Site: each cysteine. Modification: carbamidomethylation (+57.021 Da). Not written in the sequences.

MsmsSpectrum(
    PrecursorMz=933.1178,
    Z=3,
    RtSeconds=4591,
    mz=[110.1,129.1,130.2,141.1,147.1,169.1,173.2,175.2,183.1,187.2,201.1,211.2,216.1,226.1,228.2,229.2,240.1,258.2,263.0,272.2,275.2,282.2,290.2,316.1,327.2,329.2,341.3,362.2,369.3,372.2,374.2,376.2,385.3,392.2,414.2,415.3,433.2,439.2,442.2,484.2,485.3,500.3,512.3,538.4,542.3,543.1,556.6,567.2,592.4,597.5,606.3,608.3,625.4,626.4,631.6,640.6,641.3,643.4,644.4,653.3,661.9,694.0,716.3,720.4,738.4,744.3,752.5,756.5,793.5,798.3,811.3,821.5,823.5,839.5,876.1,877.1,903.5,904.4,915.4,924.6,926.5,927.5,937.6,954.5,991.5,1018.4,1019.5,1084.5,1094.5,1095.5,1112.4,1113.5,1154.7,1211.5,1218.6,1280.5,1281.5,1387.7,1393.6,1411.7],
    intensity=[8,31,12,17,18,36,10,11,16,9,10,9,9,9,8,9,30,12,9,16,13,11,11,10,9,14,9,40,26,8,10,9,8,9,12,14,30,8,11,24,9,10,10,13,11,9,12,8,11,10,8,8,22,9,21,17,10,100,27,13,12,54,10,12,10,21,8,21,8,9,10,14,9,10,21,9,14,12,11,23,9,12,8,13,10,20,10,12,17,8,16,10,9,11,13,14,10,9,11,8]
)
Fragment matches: 147.1 -> y1 +K | 275.2 -> y2 +Q | 362.2 -> y3 +S | 433.2 -> y4 +A | 643.4 -> y6 +PI | 756.5 -> y7 +L | 903.5 -> y8 +M(+15.99) | 1018.4 -> y9 +D | 1218.6 -> y11 +AE | 694.0 -> y13 2+ +PA | 290.2 -> b2 +EC | 811.3 -> b7 | 926.5 -> b8 +D | 1112.4 -> b10 +GE | 1211.5 -> b11 +V | 606.3 -> b11 2+ | 1411.7 -> b13 +SL | 129.1 -> y1-H2O | 258.2 -> y2-NH3 | 415.3 -> y4-H2O | 625.4 -> y6-H2O | 793.5 -> b7-H2O | 1094.5 -> b10-H2O | 1280.5 -> b12-H2O | 1393.6 -> b13-H2O | 110.1 -> immonium H | 626.4 -> y6-H2O isotope | 644.4 -> y6 isotope | 1019.5 -> y9 isotope | 1095.5 -> b10-H2O isotope | 1113.5 -> b10 isotope | 1281.5 -> b12-H2O isotope
Proposed peptides: {"ECGLTLHDGEVSLPAAEDM(+15.99)LPIASQK": "99%"}
Modified residues: oxidation on M19; Calculated mass: 2796.3310 Da; Cleavages seen: 15 of 25; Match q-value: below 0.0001; Precursor neutral mass: 2796.332 Da; Residues whose order the peaks leave open: E1-C2, G3-H7, G9-E10, S12-L13, P14-A15, A16-E17, P21-I22

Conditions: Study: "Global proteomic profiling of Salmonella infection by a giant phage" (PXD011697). Origin (species): Salmonella phage SPN3US. Enzyme: trypsin. Run on Orbitrap Fusion Lumos. Fragment m/z values are accurate only to about 0.5.